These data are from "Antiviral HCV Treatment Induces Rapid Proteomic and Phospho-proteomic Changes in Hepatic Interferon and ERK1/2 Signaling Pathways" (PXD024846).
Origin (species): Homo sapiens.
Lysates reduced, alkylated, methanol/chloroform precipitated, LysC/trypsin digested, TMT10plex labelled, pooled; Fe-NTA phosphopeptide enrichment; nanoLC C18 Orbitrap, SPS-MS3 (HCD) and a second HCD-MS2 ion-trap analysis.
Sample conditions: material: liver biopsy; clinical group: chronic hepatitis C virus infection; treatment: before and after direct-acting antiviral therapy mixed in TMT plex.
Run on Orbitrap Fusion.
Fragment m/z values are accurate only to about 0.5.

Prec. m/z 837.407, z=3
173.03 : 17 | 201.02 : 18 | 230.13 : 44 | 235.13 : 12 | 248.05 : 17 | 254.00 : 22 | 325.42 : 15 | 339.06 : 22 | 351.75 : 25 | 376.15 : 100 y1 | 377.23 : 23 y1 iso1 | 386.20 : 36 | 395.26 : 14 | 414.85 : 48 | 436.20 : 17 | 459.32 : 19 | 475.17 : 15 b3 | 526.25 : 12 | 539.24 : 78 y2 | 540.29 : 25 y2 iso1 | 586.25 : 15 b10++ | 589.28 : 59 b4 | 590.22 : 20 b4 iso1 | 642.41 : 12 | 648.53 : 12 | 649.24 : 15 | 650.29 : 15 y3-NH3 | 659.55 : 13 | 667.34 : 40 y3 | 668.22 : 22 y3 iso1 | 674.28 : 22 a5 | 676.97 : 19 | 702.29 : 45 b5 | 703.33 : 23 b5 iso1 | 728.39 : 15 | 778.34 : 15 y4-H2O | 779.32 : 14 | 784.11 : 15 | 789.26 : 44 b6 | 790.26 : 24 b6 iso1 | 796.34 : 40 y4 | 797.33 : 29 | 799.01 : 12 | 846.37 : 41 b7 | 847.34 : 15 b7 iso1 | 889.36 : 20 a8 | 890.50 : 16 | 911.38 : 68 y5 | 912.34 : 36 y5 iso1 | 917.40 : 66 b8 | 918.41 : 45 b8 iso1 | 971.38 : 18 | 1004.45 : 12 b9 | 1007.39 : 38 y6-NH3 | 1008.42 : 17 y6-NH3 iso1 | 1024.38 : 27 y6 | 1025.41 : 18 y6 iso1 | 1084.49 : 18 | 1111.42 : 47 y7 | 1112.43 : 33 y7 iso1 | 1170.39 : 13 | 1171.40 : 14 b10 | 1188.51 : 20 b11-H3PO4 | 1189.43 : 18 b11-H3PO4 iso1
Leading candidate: [TMT6plex]-TGSNISGASS[Phospho]DISLDEQYK[TMT6plex]
Posterior probability: 80%
Competing matches: [TMT6plex]-TGSNISGAS[Phospho]SDISLDEQYK[TMT6plex] 10%; [TMT6plex]-TGSNISGASSDIS[Phospho]LDEQYK[TMT6plex] 5%
Protein: Oxysterol-binding protein 1 (OSBP, P22059) | Position in protein: 377-395 | Species: Homo sapiens